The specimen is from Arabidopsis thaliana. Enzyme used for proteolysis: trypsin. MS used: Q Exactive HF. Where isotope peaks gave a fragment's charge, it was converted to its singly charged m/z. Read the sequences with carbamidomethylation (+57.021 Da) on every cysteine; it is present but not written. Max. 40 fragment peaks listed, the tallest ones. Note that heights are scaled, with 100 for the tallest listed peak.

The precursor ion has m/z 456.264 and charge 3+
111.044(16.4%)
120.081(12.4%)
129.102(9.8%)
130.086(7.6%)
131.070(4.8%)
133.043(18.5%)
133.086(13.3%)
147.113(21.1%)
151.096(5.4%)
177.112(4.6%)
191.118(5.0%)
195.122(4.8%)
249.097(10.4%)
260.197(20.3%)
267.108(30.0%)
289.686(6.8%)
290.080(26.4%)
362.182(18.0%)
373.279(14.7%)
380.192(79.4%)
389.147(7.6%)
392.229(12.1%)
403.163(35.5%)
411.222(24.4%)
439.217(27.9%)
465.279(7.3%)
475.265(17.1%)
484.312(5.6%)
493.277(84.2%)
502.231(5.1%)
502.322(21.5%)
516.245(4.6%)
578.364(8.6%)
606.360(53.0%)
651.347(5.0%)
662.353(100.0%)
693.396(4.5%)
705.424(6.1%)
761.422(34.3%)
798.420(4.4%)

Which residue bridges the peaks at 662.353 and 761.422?
The match is valine (V): gap 99.069, residue mass 99.068.

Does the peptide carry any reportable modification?
No, none.

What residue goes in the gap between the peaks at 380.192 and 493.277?
They sit 113.085 apart, and that matches leucine or isoleucine (L/I) (residue mass 113.084).

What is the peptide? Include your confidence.
1. EHLLIVCELLK - 99%

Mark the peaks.
m/z 129.102: y(1)-H2O
m/z 130.086: y(1)-NH3
m/z 133.043: imm C(cam)
m/z 147.113: y(1)
m/z 249.097: b(2)-H2O
m/z 260.197: y(2)
m/z 267.108: b(2)
m/z 290.080: internal CE
m/z 362.182: b(3)-H2O
m/z 373.279: y(3)
m/z 380.192: b(3)
m/z 389.147: internal VCE
m/z 403.163: internal CEL
m/z 465.279: a(4)
m/z 475.265: b(4)-H2O
m/z 484.312: y(4)-H2O
m/z 493.277: b(4)
m/z 502.231: internal IVCE
m/z 502.322: y(4)
m/z 516.245: internal CELL
m/z 578.364: a(5)
m/z 606.360: b(5)
m/z 662.353: y(5)
m/z 705.424: b(6)
m/z 761.422: y(6)

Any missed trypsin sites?
No missed cleavages.

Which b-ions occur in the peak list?
b2, b3, b4, b5 and b6.